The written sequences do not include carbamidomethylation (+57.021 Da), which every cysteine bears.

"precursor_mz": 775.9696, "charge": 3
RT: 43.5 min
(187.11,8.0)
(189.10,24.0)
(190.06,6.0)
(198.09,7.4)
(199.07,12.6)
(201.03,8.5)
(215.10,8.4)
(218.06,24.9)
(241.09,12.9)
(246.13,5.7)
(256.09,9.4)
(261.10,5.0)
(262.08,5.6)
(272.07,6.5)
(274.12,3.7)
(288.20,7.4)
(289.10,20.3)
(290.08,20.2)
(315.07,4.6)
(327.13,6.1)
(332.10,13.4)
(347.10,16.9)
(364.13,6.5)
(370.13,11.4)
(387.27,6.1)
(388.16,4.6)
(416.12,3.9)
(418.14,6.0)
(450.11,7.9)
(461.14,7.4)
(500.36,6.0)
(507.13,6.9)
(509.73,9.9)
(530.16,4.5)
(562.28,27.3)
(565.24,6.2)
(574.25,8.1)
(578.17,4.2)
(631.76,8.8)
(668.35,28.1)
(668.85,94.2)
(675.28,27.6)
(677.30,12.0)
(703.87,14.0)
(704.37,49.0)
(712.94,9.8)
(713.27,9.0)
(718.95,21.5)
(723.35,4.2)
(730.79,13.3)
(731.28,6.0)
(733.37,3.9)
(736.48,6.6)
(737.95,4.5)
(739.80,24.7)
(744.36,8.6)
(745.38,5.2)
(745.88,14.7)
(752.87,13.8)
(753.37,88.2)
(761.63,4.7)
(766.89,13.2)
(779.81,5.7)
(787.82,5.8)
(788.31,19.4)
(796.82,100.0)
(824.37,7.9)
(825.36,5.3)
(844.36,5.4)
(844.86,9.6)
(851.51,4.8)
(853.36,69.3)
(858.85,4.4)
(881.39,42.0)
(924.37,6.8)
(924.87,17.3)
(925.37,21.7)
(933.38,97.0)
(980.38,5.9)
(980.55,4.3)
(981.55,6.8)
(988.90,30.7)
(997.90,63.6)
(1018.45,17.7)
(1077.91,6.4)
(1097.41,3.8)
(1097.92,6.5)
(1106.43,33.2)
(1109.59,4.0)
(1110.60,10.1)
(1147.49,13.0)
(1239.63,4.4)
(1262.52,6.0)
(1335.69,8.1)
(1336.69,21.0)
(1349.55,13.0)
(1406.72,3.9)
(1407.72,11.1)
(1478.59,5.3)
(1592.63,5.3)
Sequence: (carb)-AGCECLNESDEHGFDNCLR
How sure: 0.99
Next best: none close
Modified residues: carbamylation on the N-terminus
Elemental formula: C90H136N30O37S3
Precursor error: +1.1 ppm
Matched intensity: 58%
Source protein: Thioredoxin-like protein 1 (TXNL1, O43396)
Position in protein: 133-151
Species: Homo sapiens
Measured neutral mass: 2324.887 Da
Order taken from the database: N16-C17, L18-R19
Peak annotations:
ion	m/z
int. GC-CO	190.06
int. GC	218.06
int. CL-CO	246.13
int. CE-CO	262.08
int. CE-H2O	272.07
int. CL	274.12
y2	288.20
int. CE	290.08
b3	332.10
int. GCE	347.10
int. CLN	388.16
int. CEC	450.11
b4	461.14
int. GCEC	507.13
y8^2	509.73
y4	562.28
y9-H2O^2	565.24
y9^2	574.25
y10^2	631.76
y11^2	675.28
y5	677.30
y17^3	718.95
y12-H2O^2	730.79
y18^3	737.95
y12^2	739.80
y13-H2O^2	787.82
y13-NH3^2	788.31
y13^2	796.82
y6	824.37
y14-H2O^2	844.36
y14-NH3^2	844.86
y14^2	853.36
y7	881.39
y15-H2O^2	924.37
y15-NH3^2	924.87
y15-NH3^2+i	925.37
y15^2	933.38
y16-H2O^2	988.90
y16^2	997.90
y8	1018.45
y17^2	1077.91
y18-H2O^2	1097.41
y18-NH3^2	1097.92
y18^2	1106.43
y9	1147.49
y10	1262.52
y11	1349.55
y12	1478.59
y13	1592.63

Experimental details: Taxonomy: Homo sapiens. The proteins were cleaved with trypsin. The fragments were produced by HCD.